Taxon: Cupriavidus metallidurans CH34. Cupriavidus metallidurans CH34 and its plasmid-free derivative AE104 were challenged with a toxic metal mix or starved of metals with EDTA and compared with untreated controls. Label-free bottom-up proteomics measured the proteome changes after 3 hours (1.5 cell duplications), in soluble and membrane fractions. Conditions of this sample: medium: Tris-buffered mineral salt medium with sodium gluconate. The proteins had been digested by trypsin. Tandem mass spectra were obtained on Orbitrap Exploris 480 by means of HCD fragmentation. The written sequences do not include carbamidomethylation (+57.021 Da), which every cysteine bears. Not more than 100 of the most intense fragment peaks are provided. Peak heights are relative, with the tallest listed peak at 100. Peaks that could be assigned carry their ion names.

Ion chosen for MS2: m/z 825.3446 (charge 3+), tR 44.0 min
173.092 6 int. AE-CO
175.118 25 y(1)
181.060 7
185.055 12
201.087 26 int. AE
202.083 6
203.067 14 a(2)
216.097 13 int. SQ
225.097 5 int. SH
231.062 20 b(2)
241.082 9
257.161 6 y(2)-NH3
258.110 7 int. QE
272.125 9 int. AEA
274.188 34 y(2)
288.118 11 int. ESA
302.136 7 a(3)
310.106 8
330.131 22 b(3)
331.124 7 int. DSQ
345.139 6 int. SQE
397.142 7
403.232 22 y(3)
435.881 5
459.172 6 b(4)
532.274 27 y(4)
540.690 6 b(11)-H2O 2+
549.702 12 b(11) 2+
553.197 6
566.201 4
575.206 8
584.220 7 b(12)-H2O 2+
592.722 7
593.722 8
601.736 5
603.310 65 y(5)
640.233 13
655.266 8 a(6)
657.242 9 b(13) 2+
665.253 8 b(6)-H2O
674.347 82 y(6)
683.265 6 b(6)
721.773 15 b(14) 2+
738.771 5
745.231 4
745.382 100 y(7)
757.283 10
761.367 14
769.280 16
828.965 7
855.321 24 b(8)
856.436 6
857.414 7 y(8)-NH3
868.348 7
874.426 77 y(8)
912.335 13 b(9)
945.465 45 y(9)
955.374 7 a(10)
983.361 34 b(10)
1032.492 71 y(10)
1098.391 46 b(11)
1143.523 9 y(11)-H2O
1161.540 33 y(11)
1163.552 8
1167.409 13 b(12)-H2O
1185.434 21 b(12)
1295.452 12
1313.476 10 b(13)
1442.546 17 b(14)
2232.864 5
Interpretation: DDVESHGDGADSQESAEAAAEEVR 0.99
PTMs: none; Calculated monoisotopic mass: 2473.0113 Da; Matched intensity: 84%; From protein: Translation initiation factor IF-2 (infB, Q1LLR6); Location: 101-124; Organism: Cupriavidus metallidurans; Precursor neutral mass: 2473.012 Da; Order taken from the database: S5-H6, G7-D8